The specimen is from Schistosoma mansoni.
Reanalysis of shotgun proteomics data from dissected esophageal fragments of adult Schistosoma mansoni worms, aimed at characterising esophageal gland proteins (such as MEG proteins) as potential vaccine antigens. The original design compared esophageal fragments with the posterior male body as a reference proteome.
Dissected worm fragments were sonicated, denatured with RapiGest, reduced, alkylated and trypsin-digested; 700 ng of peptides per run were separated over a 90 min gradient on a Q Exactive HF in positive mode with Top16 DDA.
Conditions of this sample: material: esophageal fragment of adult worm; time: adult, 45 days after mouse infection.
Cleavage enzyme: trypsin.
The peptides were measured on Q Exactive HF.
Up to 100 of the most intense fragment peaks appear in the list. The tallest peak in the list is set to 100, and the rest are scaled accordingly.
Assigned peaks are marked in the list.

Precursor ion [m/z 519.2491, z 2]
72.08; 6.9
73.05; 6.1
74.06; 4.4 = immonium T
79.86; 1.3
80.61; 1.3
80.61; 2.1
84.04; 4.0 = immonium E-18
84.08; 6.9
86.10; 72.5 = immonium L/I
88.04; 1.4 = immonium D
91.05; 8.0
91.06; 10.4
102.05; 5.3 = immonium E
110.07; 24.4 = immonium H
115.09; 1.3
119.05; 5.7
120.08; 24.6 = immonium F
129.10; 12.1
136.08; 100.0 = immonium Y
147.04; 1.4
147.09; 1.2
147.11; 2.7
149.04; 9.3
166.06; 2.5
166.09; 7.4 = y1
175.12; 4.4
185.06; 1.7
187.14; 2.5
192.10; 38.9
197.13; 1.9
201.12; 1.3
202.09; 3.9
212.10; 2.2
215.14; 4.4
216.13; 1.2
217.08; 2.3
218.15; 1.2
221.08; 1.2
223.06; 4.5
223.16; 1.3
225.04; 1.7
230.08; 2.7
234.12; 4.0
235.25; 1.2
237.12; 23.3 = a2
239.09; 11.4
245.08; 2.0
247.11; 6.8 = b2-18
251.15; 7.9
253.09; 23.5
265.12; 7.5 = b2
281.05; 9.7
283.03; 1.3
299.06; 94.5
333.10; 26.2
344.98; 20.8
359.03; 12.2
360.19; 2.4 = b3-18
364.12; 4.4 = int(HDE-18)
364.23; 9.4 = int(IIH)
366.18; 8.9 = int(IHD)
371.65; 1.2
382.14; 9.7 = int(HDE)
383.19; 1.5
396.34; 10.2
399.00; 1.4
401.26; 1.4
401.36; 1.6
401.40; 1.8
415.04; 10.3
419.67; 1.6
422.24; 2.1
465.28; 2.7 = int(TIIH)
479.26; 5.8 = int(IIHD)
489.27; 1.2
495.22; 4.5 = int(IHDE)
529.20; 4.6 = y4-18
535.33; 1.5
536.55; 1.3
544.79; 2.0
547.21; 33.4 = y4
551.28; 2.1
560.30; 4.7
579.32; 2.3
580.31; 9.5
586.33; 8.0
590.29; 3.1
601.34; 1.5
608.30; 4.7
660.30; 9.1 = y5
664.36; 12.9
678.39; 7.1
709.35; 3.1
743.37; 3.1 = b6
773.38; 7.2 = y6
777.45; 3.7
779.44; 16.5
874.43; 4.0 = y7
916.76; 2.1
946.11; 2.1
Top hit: YTIIHDEF
Conf.: almost certain
Modified residues: none; Error: -2.8 ppm; Explained intensity: 44%; Backbone bonds with an ion: 6 of 7; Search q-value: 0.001; Protein match: Putative thioredoxin-like protein (A0A3Q0KNS8); Location: 397-404; Organism: Schistosoma mansoni; Stretches of unproven order: H5-D6